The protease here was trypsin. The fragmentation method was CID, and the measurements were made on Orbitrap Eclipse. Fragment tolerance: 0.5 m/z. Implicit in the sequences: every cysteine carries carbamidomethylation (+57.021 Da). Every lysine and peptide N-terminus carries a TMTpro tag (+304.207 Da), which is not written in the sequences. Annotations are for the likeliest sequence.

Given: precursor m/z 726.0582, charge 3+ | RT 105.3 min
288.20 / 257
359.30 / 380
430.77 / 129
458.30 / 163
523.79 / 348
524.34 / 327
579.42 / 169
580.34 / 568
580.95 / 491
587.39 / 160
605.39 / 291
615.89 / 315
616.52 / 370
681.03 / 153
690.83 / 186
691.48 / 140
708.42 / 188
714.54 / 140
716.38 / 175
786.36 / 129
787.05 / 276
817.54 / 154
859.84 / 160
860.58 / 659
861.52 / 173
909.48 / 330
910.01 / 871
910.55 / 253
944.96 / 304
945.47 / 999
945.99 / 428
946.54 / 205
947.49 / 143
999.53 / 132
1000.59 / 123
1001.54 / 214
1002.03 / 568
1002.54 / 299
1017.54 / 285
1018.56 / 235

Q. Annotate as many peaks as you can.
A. y2 +LR 288.20; y3 +A 359.30; y4 +V 458.30; y5 +E 587.39; y6 +E 716.38; y7 +T 817.54; y8 +E 946.54; y9 +A 1017.54; b7(2+) 430.77; b9(2+) +WL 580.34; b10(2+) +A 615.89; b14(2+) 859.84; b15(2+) +V 909.48; b16(2+) +A 945.47; b17(2+) +L 1002.03; y9-18 999.53; y8 M+1 947.49; y9 M+1 1018.56

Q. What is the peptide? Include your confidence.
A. {"DAAGVAAWLAETEEVALR": 0.99}

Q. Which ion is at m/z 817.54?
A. Peak m/z 817.54 -> y7: the last 7 residues (TEEVALR), charge 1+.